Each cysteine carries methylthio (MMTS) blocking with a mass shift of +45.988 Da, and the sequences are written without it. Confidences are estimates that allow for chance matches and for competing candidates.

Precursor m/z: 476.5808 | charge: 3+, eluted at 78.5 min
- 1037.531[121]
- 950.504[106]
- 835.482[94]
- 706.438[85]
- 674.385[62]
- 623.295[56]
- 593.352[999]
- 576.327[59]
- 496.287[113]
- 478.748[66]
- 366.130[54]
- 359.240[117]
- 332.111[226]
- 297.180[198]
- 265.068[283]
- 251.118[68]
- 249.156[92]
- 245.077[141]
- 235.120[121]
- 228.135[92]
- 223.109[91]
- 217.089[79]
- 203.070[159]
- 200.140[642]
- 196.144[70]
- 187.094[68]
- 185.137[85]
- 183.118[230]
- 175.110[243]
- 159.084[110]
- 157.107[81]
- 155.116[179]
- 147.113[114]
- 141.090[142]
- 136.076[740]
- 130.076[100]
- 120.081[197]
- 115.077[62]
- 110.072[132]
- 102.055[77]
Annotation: y3 +ALR (359.240), y5 +PH (593.352), y5 2+ (297.180), y6 +I (706.438), y7 +E (835.482), y8 +D (950.504), y9 +S (1037.531), b2 +NL (228.135), y1-H2O (157.107), y5-NH3 (576.327), a2 (200.140), int PH (235.120), int DE (245.077), int SDE (332.111), int YSD (366.130), imm. E (102.055), imm. H (110.072), imm. Y (136.076)
Putative IDs: {"NLYSDEIPHALR": "99%"}
Mods: none
Intensity explained: 61%
Protein: Eukaryotic translation initiation factor 3 subunit E (EIF3E, Q5ZLA5)
Precursor neutral mass: 1426.721 Da
Stretches of unproven order: N1-L2, P8-H9, A10-R12

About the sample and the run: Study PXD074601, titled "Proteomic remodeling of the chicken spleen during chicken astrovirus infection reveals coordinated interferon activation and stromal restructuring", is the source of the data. Source organism: Gallus gallus. Experimental condition: strain: specific-pathogen-free White Leghorn; material: spleen; time: 4 days post-infection. Proteins were cut into peptides with trypsin. Data acquired on Q Exactive.